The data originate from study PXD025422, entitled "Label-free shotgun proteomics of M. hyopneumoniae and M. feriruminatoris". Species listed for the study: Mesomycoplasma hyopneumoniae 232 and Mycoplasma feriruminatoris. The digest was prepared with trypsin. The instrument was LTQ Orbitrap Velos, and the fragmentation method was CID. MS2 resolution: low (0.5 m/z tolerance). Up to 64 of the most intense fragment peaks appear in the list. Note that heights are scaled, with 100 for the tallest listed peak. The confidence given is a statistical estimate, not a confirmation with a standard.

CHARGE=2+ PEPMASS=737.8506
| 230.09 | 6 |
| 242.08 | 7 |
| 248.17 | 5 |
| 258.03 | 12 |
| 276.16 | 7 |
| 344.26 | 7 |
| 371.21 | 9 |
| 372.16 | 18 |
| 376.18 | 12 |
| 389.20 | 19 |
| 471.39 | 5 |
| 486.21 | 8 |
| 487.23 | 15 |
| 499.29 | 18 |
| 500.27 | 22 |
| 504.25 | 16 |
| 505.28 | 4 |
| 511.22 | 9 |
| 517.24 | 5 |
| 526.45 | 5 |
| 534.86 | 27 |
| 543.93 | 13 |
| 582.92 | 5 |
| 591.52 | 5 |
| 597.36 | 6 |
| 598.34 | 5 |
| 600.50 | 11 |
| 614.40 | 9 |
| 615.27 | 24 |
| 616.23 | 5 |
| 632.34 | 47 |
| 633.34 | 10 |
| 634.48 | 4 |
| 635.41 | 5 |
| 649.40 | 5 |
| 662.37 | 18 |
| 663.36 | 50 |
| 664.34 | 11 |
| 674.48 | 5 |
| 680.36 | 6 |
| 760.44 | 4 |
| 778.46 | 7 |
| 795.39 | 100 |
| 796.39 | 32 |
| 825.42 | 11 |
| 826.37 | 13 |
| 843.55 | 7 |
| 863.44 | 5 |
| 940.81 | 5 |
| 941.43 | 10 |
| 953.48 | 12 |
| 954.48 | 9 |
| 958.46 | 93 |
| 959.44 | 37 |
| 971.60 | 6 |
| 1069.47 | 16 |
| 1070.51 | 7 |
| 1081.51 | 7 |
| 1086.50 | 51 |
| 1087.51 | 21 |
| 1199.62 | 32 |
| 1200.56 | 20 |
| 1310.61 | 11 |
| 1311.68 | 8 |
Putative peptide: QFIQYYQQNDK (99%)
Theoretical neutral mass: 1473.6888 Da
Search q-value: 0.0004
Peptide ends: one end was not made by the enzyme
Order taken from the database: Q1-F2, N9-K11
Peaks accounted for:
| m/z | ion |
|---|---|
| 795.39 | y6 |
| 958.46 | y7 |
| 1086.50 | y8 |
| 663.36 | b5-NH3 |
| 632.34 | y5 |
| 959.44 | y7 iso1 |
| 1199.62 | y9 |
| 796.39 | y6 iso1 |
| 534.86 | y8-H2O^2 |
| 615.27 | y5-NH3 |
| 500.27 | b4-NH3 |
| 1087.51 | y8 iso1 |
| 1200.56 | y9 iso1 |
| 389.20 | b3 |
| 499.29 | b4-H2O |
| 662.37 | b5-H2O |
| 372.16 | b3-NH3 |
| 504.25 | y4 |
| 1069.47 | y8-NH3 |
| 487.23 | y4-NH3 |
| 826.37 | b6-NH3 |
| 543.93 | y8^2 |
| 953.48 | b7-H2O |
| 258.03 | b2-H2O |
| 376.18 | y3 |
| 825.42 | b6-H2O |
| 600.50 | y9^2 |
| 1310.61 | b10-H2O |
| 664.34 | b5-NH3 iso1 |
| 941.43 | y7-NH3 |
| 633.34 | y5 iso1 |
| 614.40 | y5-H2O |
| 371.21 | b3-H2O |
| 486.21 | y4-H2O |
| 276.16 | b2 |
| 1070.51 | y8-NH3 iso1 |
| 1081.51 | b8-H2O |
| 843.55 | b6 |
| 778.46 | y6-NH3 |
| 971.60 | b7 |
| 680.36 | b5 |
| 616.23 | y5-NH3 iso1 |
| 517.24 | b4 |
| 248.17 | a2 |
| 505.28 | y4 iso1 |